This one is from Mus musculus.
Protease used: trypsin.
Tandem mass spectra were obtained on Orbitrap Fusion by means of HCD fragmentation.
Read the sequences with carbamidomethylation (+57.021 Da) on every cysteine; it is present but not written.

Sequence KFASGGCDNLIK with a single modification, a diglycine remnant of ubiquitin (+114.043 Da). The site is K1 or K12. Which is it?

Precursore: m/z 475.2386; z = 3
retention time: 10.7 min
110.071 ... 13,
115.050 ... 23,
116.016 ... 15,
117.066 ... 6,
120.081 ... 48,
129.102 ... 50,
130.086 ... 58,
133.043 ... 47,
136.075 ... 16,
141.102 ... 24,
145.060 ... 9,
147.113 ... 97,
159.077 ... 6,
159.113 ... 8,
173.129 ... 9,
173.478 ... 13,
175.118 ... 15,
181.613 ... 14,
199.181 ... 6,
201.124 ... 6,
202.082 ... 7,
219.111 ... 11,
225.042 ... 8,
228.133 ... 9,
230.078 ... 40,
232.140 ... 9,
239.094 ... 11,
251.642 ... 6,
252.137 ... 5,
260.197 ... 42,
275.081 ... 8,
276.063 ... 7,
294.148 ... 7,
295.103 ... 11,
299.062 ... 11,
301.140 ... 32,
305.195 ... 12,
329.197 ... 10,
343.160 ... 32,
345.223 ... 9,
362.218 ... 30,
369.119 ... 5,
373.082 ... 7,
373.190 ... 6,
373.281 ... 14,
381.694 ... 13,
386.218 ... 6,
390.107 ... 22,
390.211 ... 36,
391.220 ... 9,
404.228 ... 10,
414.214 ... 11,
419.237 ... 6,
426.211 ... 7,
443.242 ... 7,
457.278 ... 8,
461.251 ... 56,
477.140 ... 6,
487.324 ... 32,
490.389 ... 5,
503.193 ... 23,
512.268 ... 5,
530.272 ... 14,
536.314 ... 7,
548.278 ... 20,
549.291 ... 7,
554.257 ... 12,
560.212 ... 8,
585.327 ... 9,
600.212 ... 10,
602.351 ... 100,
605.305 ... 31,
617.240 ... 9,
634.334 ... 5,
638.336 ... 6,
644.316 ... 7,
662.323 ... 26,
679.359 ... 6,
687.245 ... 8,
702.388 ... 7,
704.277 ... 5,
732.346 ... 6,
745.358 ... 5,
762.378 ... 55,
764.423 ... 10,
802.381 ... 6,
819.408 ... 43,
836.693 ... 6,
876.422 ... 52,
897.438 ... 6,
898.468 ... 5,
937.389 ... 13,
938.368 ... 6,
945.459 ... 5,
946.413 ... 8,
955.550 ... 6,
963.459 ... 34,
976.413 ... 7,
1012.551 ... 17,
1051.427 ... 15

It sits on K1: K[GG]FASGGCDNLIK. K1 accounts for y1 at 147.113, b3 at 461.251 and y5 at 602.351, which K12 cannot do.

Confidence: 99%
Peak labels:
| m/z | ion |
|---|---|
| 602.35 | y5 |
| 147.11 | y1 |
| 130.09 | y1-NH3 |
| 461.25 | b3 |
| 762.38 | y6 |
| 876.42 | y8 |
| 129.10 | y1-H2O |
| 120.08 | Imm-F |
| 133.04 | Imm-C(cam) |
| 819.41 | y7 |
| 260.20 | y2 |
| 230.08 | int DN |
| 390.21 | b2 |
| 963.46 | y9 |
| 487.32 | y4 |
| 343.16 | int DNL |
| 605.31 | b5 |
| 362.22 | a2 |
| 662.32 | b6 |
| 115.05 | int GG |
| 503.19 | int CDNL |
| 390.11 | int CDN |
| 548.28 | b4 |
| 1051.43 | b9 |
| 373.28 | y3 |
| 530.27 | b4-H2O |
| 381.69 | y6^2 |
| 937.39 | b8 |
| 219.11 | int FA |
| 228.13 | int NL |
| 145.06 | int SG |
| 585.33 | y5-NH3 |
| 275.08 | int GGC |
| 202.08 | int SGG |
| 294.15 | b5-H2O^2 |
| 644.32 | b6-H2O |
| 276.06 | int CD |
| 443.24 | b3-H2O |
| 159.08 | int AS |
| 802.38 | y7-NH3 |
| 373.19 | b2-NH3 |
| 117.07 | int SG-CO |
| 745.36 | y6-NH3 |
| 634.33 | a6 |